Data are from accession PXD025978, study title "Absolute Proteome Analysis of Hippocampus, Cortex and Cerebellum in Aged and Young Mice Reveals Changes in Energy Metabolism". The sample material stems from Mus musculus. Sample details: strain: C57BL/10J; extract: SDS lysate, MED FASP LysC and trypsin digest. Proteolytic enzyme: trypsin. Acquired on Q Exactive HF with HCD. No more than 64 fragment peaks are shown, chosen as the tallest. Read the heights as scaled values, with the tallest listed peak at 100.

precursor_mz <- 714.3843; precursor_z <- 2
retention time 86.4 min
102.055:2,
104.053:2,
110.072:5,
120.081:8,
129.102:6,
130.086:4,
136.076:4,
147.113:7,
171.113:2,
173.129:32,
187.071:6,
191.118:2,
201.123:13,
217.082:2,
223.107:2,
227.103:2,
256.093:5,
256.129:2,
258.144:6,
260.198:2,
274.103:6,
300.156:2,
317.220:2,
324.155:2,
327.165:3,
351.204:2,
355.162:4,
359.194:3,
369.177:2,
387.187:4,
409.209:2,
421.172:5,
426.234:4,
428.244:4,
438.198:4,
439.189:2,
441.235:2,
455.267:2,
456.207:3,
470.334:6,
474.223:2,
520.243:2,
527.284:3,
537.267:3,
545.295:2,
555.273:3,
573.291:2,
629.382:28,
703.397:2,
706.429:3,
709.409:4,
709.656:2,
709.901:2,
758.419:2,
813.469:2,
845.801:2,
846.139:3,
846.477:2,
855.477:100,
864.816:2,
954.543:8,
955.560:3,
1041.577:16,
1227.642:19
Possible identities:
  SIGESVPEPRIIM (confident)
PTMs: none; Chemical formula: C62H106N16O20S; Precursor error: +3.5 ppm; Cleavages seen: 7 of 12; Protein match: Mannose-1-phosphate guanylyltransferase catalytic subunit beta (Gmppb, Q8BTZ7); Location: 348-360; Protein's organism: Mus musculus; Precursor neutral mass: 1426.754 Da; Order not fixed by the main ion series: S1-I2, P9-M13
Ions assigned: y5 at 629.382, y6 +E at 758.419, y7 +P at 855.477, y7 2+ at 428.244, y8 +V at 954.543, y9 +S at 1041.577, y11 +GE at 1227.642, b2 +SI at 201.123, b3 +G at 258.144, b4 +E at 387.187, b5 +S at 474.223, b6 +V at 573.291, b4-H2O at 369.177, b5-H2O at 456.207, b6-H2O at 555.273, a2 at 173.129, a4 at 359.194, a6 at 545.295, int(IG) at 171.113, int(GE) at 187.071, int(ES) at 217.082, int(PE) at 227.103, int(GES-H2O) at 256.093, int(GES) at 274.103, int(IGE) at 300.156, int(PEP) at 324.155, int(PEPRII) at 706.429, imm E at 102.055, imm M at 104.053